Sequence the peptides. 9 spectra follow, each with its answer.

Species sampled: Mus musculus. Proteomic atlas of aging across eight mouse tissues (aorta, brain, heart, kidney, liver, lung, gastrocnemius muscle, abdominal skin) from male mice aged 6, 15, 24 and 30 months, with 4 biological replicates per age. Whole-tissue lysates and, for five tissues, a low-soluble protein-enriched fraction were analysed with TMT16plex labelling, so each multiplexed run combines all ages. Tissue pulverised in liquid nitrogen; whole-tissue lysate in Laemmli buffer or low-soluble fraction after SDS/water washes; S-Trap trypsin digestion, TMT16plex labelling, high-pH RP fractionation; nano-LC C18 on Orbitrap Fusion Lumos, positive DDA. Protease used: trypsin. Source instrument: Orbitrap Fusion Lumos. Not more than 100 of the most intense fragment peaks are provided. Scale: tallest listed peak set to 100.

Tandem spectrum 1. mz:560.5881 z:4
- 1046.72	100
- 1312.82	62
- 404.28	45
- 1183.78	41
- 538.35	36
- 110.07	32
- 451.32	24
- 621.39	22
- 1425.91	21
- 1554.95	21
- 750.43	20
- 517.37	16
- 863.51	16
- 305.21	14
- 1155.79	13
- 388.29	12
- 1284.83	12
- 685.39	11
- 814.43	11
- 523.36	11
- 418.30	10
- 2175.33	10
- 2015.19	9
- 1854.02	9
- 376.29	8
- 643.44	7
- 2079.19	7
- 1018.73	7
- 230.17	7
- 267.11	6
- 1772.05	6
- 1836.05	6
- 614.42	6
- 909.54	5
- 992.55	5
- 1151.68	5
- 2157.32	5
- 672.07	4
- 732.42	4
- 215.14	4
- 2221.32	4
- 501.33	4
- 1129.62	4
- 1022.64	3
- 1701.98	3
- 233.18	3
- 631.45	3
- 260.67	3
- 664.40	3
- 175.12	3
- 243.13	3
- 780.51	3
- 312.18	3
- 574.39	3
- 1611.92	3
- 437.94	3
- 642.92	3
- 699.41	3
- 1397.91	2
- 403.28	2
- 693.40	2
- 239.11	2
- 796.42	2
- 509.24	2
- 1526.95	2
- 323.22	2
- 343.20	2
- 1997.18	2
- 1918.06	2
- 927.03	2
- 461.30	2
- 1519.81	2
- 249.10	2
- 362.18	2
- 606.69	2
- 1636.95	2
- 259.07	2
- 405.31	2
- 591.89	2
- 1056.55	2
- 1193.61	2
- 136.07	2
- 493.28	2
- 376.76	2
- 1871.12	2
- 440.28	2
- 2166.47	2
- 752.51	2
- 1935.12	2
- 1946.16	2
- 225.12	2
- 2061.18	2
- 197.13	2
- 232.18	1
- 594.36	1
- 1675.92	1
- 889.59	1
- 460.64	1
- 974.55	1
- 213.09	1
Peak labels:
ion	m/z
immonium H	110.07
int. EL-CO	215.14
int. EL-H2O	225.12
int. HE-CO	239.11
int. EL	243.13
int. HE-H2O	249.10
y2-H2O++	260.67
int. HE	267.11
intact tag	305.21
y3++	343.20
a1	376.29
b1	404.28
y1	451.32
b2	501.33
int. HELE	509.24
y2	538.35
b3	614.42
y3-CH4SO	621.39
int. PLK[+304.2071]	643.44
y3	685.39
int. K[+304.2071]HE	699.41
y4-CH4SO	750.43
int. PLK[+304.2071]H	780.51
y4-H2O	796.42
y4	814.43
y5-CH4SO	863.51
int. PLK[+304.2071]HE	909.54
y6-CH4SO	992.55
a4	1018.73
int. PLK[+304.2071]HEL	1022.64
b4	1046.72
y6	1056.55
y7-CH4SO	1129.62
a5	1155.79
b5	1183.78
y7	1193.61
a6	1284.83
b6	1312.82
a7	1397.91
b7	1425.91
a8	1526.95
b8	1554.95
b9	1701.98
y10-CH4SO	1772.05
y10	1836.05
ID: [+304.2071]-VPLK[+304.2071]HELEM[+15.9949]SK[+304.2071], 99%
Bond coverage: 10 of 10 | Measured neutral mass: 2238.323 Da | Order not shown by the fragments: none

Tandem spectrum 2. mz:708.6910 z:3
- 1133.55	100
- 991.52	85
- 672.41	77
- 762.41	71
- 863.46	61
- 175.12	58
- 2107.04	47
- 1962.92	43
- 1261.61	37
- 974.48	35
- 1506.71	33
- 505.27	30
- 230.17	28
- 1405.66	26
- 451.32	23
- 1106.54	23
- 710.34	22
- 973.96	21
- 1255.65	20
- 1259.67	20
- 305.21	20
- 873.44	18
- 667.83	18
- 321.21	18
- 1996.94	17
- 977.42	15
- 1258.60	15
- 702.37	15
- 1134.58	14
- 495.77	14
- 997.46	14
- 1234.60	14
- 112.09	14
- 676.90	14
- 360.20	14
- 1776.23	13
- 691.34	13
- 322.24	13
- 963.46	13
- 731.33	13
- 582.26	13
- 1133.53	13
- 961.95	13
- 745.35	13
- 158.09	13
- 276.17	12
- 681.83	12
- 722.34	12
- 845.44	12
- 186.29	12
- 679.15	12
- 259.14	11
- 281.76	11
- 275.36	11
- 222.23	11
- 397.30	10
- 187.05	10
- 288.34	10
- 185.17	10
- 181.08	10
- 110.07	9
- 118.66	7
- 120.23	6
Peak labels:
ion	m/z
immonium R-NH3	112.09
y1-NH3	158.09
y1	175.12
y2-NH3	259.14
y2	276.17
intact tag	305.21
b3++	360.20
y4	505.27
b9++	681.83
b3-NH3	702.37
b10++	710.34
y7	762.41
y8-H2O	845.44
y8	863.46
b5-NH3	873.44
y9-NH3	974.48
y9	991.52
y10	1106.54
b7	1133.55
y11	1234.60
b8	1261.61
y13	1405.66
b11	1506.71
ID: [+304.2071]-REEGNQDQTGSLTQTR, 99%
Bond coverage: 11 of 15 | Measured neutral mass: 2123.051 Da | Order not shown by the fragments: R1-E3, G4-N5, T13-Q14

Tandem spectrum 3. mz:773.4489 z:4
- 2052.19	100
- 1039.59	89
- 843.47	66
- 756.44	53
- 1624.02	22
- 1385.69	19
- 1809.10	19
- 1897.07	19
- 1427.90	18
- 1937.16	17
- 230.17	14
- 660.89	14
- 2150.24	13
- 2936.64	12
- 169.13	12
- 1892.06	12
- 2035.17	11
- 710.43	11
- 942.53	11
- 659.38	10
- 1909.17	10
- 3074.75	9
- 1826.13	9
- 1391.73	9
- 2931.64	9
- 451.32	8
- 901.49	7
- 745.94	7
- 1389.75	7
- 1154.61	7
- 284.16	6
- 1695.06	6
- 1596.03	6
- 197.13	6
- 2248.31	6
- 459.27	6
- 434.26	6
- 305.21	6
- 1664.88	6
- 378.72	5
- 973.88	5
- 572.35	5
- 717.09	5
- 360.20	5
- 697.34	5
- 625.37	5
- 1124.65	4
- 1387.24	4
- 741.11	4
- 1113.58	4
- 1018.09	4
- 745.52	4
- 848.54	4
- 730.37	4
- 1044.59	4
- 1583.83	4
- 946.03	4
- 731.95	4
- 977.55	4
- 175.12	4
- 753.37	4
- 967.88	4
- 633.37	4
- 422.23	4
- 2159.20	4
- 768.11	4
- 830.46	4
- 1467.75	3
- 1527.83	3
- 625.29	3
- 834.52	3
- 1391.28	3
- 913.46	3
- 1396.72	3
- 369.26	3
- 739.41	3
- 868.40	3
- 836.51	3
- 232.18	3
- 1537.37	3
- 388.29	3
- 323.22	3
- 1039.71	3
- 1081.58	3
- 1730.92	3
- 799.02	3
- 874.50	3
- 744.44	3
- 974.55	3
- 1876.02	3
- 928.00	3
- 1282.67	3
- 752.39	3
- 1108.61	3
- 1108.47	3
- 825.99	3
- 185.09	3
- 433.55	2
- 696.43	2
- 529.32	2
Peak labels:
ion	m/z
int. PV-CO	169.13
y1	175.12
int. SP	185.09
int. PV	197.13
int. PVS	284.16
intact tag	305.21
y3	360.20
y7++	378.72
y8++	422.23
b1	434.26
y4	459.27
y5	572.35
int. PVANQD	625.29
y6	659.38
b11+++	717.09
y7-NH3	739.41
y7	756.44
y8	843.47
y9	942.53
b10-NH3++	1018.09
y10	1039.59
b12++	1124.65
y11	1154.61
y12	1282.67
y13	1396.72
b4	1427.90
y14	1467.75
a6	1596.03
b6	1624.02
b7	1695.06
b8	1809.10
a9	1909.17
b9	1937.16
b10-NH3	2035.17
b10	2052.19
b12	2248.31
ID: [+304.2071]-EK[+304.2071]K[+304.2071]EPVANQDPVSPSLVQGR, 99%
Bond coverage: 15 of 19 | Measured neutral mass: 3089.766 Da | Order not shown by the fragments: K2-E4, P5-V6, Q18-G19

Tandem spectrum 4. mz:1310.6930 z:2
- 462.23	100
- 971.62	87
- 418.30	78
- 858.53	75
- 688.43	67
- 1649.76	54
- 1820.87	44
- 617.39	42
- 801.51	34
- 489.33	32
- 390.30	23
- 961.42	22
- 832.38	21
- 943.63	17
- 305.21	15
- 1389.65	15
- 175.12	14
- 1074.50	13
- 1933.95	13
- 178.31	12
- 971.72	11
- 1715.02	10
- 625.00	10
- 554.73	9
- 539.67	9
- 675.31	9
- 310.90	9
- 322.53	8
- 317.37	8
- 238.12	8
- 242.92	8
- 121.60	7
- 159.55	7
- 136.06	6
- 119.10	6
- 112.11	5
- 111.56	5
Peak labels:
ion	m/z
y1	175.12
intact tag	305.21
a1	390.30
b1	418.30
y4	462.23
b2	489.33
b3	617.39
b4	688.43
b5	801.51
y8	832.38
b6	858.53
a7	943.63
y9	961.42
b7	971.62
y10	1074.50
y13	1389.65
y15	1649.76
ID: [+304.2071]-LAQALGLPYSEVIEASPDGTER, 99%
Bond coverage: 13 of 21 | Measured neutral mass: 2619.371 Da | Order not shown by the fragments: P8-Y9, S10-V12, A15-D18, G19-E21

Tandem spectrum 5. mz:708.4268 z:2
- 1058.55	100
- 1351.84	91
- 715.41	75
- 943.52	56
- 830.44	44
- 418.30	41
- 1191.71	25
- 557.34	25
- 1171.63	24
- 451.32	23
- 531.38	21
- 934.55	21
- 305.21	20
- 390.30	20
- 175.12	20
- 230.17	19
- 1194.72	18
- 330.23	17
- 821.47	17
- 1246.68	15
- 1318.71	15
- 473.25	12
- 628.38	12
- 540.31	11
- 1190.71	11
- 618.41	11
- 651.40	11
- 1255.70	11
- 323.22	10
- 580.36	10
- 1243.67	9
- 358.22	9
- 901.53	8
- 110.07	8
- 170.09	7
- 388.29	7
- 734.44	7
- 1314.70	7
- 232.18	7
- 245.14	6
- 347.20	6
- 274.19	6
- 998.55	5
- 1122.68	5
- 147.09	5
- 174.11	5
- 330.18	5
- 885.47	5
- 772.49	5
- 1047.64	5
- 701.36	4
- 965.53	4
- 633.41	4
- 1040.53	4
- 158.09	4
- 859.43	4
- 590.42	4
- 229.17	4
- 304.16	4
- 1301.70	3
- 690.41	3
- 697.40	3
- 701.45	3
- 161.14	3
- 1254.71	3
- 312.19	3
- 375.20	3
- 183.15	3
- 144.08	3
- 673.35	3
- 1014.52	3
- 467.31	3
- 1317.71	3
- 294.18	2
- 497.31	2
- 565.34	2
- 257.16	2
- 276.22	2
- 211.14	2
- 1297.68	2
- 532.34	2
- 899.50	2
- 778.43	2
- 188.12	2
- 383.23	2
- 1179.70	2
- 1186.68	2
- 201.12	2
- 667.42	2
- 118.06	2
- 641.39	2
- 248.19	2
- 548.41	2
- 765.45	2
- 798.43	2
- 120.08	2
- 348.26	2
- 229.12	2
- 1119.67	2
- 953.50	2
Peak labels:
ion	m/z
intact tag	305.21
a1	390.30
b1	418.30
y1	451.32
b2	531.38
y2	580.36
a3	590.42
b3	618.41
y3	651.40
b4-CH4SO	701.45
y4-CH4SO	734.44
b4	765.45
b5-CH4SO	772.49
y4	798.43
y5-CH4SO	821.47
y5	885.47
b6-CH4SO	901.53
y6-CH4SO	934.55
b6	965.53
y6	998.55
ID: [+304.2071]-ILSM[+15.9949]AEK[+304.2071], 90%
Bond coverage: 6 of 6 | Measured neutral mass: 1414.839 Da | Order not shown by the fragments: none

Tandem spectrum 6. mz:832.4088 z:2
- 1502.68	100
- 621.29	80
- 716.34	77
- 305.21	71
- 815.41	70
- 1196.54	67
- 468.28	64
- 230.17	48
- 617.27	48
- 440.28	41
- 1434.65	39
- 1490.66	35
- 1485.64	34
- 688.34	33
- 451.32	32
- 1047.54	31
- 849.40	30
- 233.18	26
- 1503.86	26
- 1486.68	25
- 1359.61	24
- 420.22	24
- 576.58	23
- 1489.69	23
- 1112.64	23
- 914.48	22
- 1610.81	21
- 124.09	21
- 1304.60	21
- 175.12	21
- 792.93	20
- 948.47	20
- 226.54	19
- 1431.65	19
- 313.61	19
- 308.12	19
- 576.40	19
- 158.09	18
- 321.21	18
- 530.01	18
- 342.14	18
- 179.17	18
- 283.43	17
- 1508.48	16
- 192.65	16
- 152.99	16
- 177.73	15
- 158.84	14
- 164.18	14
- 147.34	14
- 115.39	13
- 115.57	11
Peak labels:
ion	m/z
y1-NH3	158.09
y1	175.12
intact tag	305.21
y4	420.22
a1	440.28
b1	468.28
b2	617.27
y6	621.29
a3	688.34
b3	716.34
b4	815.41
y8	849.40
b5	914.48
y9	948.47
y10	1047.54
y11	1196.54
b11	1489.69
ID: [+304.2071]-YC[+45.9877]VVVENSTGSR, 90%
Measured neutral mass: 1662.803 Da

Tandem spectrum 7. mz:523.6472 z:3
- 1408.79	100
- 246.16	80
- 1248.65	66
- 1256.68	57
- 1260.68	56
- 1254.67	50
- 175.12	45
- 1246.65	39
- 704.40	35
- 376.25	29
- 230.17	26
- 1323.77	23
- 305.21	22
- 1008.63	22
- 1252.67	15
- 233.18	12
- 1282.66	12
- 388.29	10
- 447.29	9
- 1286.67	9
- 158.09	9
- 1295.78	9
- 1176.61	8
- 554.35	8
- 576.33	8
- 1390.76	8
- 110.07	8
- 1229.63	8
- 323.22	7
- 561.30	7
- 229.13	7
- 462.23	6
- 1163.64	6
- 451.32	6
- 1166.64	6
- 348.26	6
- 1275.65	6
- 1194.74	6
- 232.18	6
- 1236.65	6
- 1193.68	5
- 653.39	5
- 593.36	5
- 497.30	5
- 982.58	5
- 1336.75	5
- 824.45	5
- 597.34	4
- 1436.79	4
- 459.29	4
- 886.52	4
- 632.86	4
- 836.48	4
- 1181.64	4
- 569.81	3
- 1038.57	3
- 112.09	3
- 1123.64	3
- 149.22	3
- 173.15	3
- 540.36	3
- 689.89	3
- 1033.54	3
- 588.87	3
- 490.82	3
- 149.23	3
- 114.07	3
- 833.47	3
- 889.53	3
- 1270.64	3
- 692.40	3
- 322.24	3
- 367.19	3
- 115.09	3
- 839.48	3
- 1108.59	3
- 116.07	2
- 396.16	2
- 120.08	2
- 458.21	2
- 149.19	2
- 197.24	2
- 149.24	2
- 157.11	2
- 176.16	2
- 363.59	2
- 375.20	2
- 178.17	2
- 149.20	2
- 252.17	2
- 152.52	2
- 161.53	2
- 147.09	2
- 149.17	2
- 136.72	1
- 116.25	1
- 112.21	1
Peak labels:
ion	m/z
immonium R-NH3	112.09
y1-H2O	157.11
y1-NH3	158.09
y1	175.12
y2-NH3	229.13
y2	246.16
intact tag	305.21
a1	348.26
y3	375.20
b1	376.25
b2	447.29
y4	462.23
y6++	497.30
b5++	554.35
y5	561.30
b3	576.33
b6-H2O++	588.87
y8++	597.34
b7-H2O++	653.39
b4	1008.63
y8	1193.68
b6	1194.74
a7	1295.78
b7	1323.77
ID: [+304.2071]-AAEK[+304.2071]VSEAR, 99%
Bond coverage: 8 of 8 | Measured neutral mass: 1567.920 Da | Order not shown by the fragments: none

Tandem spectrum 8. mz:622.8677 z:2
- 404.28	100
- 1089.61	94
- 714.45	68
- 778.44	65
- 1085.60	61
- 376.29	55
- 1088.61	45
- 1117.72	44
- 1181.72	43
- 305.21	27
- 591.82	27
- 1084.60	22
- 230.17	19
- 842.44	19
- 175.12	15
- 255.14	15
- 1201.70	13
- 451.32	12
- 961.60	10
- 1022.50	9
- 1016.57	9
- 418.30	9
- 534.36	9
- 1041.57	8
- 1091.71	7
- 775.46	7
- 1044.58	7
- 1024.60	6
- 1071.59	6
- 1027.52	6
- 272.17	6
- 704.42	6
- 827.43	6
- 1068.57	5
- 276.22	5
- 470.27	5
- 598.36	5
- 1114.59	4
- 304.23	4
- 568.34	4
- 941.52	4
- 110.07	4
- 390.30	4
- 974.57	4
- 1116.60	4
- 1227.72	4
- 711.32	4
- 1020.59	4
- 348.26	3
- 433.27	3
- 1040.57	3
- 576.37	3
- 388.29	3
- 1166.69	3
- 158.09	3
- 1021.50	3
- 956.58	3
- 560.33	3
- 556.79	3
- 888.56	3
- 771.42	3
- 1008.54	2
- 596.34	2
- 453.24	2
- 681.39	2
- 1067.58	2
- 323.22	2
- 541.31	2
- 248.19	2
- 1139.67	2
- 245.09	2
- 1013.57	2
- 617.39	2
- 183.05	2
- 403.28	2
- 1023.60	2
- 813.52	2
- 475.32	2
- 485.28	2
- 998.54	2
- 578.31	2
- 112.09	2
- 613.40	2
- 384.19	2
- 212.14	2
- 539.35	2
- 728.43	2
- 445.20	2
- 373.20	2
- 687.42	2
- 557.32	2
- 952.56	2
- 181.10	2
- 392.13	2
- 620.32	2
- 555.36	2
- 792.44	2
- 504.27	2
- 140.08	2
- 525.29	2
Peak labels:
ion	m/z
immonium R-NH3	112.09
y1-NH3	158.09
y1	175.12
y2-NH3	255.14
y2	272.17
intact tag	305.21
a1	390.30
b1	418.30
y4-NH3	453.24
y4	470.27
b2	475.32
y5	541.31
b3	576.37
b4	704.42
b5	775.46
y8	827.43
ID: [+304.2071]-LGTQAPTPR, 90%
Bond coverage: 7 of 8 | Measured neutral mass: 1243.721 Da | Order not shown by the fragments: P6-T7

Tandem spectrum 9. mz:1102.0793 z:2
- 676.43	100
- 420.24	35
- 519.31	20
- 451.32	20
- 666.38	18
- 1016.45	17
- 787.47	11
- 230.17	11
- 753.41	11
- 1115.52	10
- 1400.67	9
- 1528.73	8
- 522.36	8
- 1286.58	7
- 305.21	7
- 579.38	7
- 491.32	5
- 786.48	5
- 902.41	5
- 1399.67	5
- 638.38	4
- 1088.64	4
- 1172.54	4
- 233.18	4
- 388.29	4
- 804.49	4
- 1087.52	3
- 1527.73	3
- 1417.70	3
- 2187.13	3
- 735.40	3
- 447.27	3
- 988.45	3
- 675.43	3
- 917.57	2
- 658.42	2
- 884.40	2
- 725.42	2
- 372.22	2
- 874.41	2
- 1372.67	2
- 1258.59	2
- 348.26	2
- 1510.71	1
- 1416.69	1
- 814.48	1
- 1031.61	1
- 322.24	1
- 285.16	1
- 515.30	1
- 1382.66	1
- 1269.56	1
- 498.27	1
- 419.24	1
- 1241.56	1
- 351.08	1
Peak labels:
ion	m/z
int. GNL	285.16
intact tag	305.21
int. SC[+45.9877]N	351.08
b1	420.24
y1	451.32
a2	491.32
b2	519.31
y2	522.36
y3	579.38
a3	638.38
y4-H2O	658.42
b3	666.38
y4	676.43
a4	725.42
b4-H2O	735.40
b4	753.41
y5-NH3	787.47
y5	804.49
a5	874.41
b5-H2O	884.40
b5	902.41
y6	917.57
a6	988.45
b6	1016.45
y7	1031.61
a7	1087.52
y8	1088.64
b7	1115.52
b8	1172.54
a9	1258.59
b9-NH3	1269.56
b9	1286.58
b10	1399.67
b11-NH3	1510.71
b11	1527.73
ID: [+304.2071]-DVFSC[+45.9877]NVGNLQPGAK[+304.2071], 90%
Measured neutral mass: 2202.144 Da